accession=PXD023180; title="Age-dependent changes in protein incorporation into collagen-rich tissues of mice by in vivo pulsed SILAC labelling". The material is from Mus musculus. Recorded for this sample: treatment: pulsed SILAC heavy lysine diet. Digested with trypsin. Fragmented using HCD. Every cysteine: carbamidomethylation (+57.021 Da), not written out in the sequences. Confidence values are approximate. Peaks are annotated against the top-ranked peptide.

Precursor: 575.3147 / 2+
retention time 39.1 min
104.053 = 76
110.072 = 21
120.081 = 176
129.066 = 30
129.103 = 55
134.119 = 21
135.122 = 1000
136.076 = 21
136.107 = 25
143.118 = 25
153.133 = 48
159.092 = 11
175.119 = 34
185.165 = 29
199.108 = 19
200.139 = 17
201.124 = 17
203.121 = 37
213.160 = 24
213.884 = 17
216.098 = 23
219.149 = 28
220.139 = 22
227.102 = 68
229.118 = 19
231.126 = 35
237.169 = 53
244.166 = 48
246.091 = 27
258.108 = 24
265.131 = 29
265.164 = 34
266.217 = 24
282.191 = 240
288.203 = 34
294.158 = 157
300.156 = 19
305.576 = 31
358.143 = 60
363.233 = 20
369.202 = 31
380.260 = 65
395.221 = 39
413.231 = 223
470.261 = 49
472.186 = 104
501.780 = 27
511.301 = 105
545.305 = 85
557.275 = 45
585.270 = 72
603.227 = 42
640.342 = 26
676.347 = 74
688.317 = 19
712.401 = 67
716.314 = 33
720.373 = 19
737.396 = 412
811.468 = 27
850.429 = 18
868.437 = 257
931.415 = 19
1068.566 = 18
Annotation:
y1+	153.133
y2+	266.217
y3+	380.260
y4+	511.301
y5+	640.342
y6+	737.396
y6++	369.202
y7+	868.437
y8++	501.780
b2+	282.191
b3+	413.231
y1-H2O+	135.122
y1-NH3+	136.107
y3-NH3+	363.233
y6-NH3+	720.373
y7-H2O+	850.429
b2-NH3+	265.164
b3-H2O+	395.221
int. PE-CO	199.108
int. PE	227.102
int. MN	246.091
int. MPE	358.143
int. PEMN	472.186
int. PEMNI	585.270
M immonium	104.053
F immonium	120.081
Shortlist:
1. FK(+6)MPEMNIK(+6), probability 99%
Modifications: a heavy SILAC label on K2 and a heavy SILAC label on K9
Monoisotopic mass: 1148.6125 Da
Share of listed intensity explained: 70%
Bonds covered: 8 of 8
From protein: AHNAK nucleoprotein (Ahnak, E9Q616)
Order not shown by the fragments: none